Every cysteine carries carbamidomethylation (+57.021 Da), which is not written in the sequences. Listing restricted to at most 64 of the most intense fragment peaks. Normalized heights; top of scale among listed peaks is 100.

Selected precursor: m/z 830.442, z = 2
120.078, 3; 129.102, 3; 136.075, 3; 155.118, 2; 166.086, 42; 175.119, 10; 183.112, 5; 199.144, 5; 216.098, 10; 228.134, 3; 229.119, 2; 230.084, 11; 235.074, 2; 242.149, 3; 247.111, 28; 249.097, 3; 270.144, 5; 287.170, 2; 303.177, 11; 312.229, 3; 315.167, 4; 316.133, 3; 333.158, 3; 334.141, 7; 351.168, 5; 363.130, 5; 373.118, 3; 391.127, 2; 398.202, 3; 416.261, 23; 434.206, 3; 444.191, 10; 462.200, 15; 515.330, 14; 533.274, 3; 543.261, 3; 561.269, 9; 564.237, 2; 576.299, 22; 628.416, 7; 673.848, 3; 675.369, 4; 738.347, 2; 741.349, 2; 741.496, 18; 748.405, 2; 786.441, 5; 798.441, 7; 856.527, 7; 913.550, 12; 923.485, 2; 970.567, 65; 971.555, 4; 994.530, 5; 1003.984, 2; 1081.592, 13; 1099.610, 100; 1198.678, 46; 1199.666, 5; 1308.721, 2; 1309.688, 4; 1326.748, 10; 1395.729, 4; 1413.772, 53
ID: VM[Oxidation]SQVEGGDLLVIQR (confident, 99%)
PTMs: oxidation on M2
Elemental formula: C70H122N20O24S
Calculated mass: 1658.8662 Da
Share of listed intensity explained: 77%
Bonds covered: 13 of 14
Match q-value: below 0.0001
Protein: Maintenance of telomere capping protein 1 (SMACR_00555, A0A8S9A306)
Organism: Sordaria macrospora
Neutral mass: 1658.869 Da
Residues the ladder does not order: V1-M2
Fragment ions:
y10	1099.610
y9	970.567
y13	1413.772
y11	1198.678
b2	247.111
y3	416.261
y6	741.496
b4	462.200
y4	515.330
y10-H2O	1081.592
y8	913.550
y2	303.177
internal-SQ	216.098
y12	1326.748
b4-H2O	444.191
y1	175.119
b5	561.269
y5	628.416
b3	334.141
prec-CH4SO++	798.441
y7	856.527
internal-M[Oxidation]SQ	363.130
b2-CH4SO	183.112
b3-CH4SO	270.144
internal-SQV	315.167
b4-CH4SO	398.202
b3-H2O	316.133
internal-QV	228.134
internal-IQ	242.149
a4	434.206
b5-H2O	543.261
a5	533.274
internal-M[Oxidation]S	235.074
internal-VE	229.119
y12-H2O	1308.721

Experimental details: Sample: Sordaria macrospora. Recorded for this sample: strain: R19027 (wild type); genotype: wild type; genome: PRJNA391581; material: mycelium; time: 7 days; medium: BMM liquid medium; method: trypsin digestion, pH 8. Proteolysis: trypsin.